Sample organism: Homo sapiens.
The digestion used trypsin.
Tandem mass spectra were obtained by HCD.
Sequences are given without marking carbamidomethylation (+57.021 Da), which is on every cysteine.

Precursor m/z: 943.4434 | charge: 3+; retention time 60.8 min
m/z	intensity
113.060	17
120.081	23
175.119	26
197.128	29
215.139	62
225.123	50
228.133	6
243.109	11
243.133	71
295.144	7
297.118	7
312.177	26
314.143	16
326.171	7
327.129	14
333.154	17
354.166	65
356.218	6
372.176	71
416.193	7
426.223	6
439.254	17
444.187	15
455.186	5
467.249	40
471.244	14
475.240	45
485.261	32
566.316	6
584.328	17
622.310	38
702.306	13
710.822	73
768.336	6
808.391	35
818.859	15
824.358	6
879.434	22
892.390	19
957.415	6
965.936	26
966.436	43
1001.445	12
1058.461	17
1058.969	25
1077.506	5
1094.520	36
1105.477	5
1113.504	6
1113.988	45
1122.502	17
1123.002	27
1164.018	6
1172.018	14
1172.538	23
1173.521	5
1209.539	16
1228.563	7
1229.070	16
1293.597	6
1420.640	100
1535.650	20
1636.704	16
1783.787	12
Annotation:
mz,ion
175.119,y(1)
312.177,y(2)
475.240,y(3)
622.310,y(4)
808.391,y(5)
879.434,y(6)
1094.520,y(8)
1209.539,y(9)
1420.640,y(11)
710.822,y(11)^2
1535.650,y(12)
768.336,y(12)^2
1636.704,y(13)
818.859,y(13)^2
1783.787,y(14)
892.390,y(14)^2
965.936,y(15)^2
1001.445,y(16)^2
1058.461,y(17)^2
1122.502,y(18)^2
1172.018,y(19)^2
1228.563,y(20)^2
243.133,b(2)
372.176,b(3)
485.261,b(4)
584.328,b(5)
1077.506,y(8)-NH3
702.306,y(11)-NH3^2
957.415,y(15)-NH3^2
1113.504,y(18)-H2O^2
1113.988,y(18)-NH3^2
225.123,b(2)-H2O
354.166,b(3)-H2O
467.249,b(4)-H2O
566.316,b(5)-H2O
215.139,a(2)
228.133,int(VQ)
243.109,int(QN)
295.144,int(FF)
314.143,int(QNA)
327.129,int(DPN)
333.154,int(NAF)
356.218,int(LEL)
455.186,int(PNDQ)
120.081,immonium F
966.436,y(15)^2 isotope
1058.969,y(17)^2 isotope
1123.002,y(18)^2 isotope
1229.070,y(20)^2 isotope
Proposed peptides:
* ELELVQNAFFTDPNDQSAWFYHR at M+1	0.90
Modified residues: none
Observed mass: 2827.308 Da (M+1 peak)
Order taken from the database: E1-L2, P13-N14, Q16-S17